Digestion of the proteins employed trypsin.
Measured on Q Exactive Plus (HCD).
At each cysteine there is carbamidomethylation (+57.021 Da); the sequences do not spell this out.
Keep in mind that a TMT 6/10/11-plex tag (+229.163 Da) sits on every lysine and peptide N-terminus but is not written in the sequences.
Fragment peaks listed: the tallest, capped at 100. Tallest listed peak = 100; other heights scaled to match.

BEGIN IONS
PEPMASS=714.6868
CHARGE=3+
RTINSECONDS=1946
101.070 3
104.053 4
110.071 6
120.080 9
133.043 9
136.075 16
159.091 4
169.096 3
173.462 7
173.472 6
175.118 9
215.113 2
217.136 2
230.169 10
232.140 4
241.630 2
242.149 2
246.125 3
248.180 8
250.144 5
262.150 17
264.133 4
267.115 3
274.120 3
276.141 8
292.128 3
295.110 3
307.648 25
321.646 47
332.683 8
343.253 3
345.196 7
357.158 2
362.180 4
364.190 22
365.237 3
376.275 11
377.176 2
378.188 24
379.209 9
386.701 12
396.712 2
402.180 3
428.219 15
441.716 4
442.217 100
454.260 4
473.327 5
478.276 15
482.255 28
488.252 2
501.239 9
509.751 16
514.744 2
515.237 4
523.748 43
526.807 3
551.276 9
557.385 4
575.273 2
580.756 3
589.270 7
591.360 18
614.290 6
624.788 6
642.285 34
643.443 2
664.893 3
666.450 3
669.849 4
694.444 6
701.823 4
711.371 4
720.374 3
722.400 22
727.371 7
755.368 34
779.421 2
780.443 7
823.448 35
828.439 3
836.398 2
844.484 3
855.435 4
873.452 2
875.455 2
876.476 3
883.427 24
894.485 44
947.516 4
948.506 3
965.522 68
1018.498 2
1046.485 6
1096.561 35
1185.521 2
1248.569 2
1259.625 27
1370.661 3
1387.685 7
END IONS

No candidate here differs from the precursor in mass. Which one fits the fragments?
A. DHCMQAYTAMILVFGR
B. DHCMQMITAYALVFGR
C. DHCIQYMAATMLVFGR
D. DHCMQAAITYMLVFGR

C, sequence DHCIQYMAATMLVFGR.

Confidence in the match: 0.99
Ion assignments:
ion	m/z
b5++	442.217
y9	965.522
b3++	321.646
y8	894.485
b6++	523.748
y7	823.448
y10	1096.561
b4	755.368
b3	642.285
b2	482.255
y11	1259.625
b4++	378.188
b5	883.427
y6	722.400
y5	591.360
Y immonium	136.075
y4	478.276
cleaved tag	230.169
y3	379.209
F immonium	120.080
y1	175.118
C(cam) immonium	133.043
a4	727.371
b7++	589.270
y12	1387.685
b1	345.196
H immonium	110.071
b6	1046.485
a3	614.290
b8++	624.788
y3-NH3	362.180
b10-H2O++	701.823
a5	855.435
internal QY-CO	264.133
M immonium	104.053
b6-NH3++	515.237
a2	454.260
y9-H2O	947.516
y2	232.140
y8-H2O	876.476
internal CI	274.120
y12-NH3	1370.661
internal CI-CO	246.125
internal YM-CO	267.115
internal CIQ	402.180
b7-NH3++	580.756
internal QY	292.128
Q immonium	101.070
internal YM	295.110
b8	1248.569
y2-NH3	215.113
b6-H2O++	514.744
internal IQ	242.149
b2++	241.630
a6	1018.498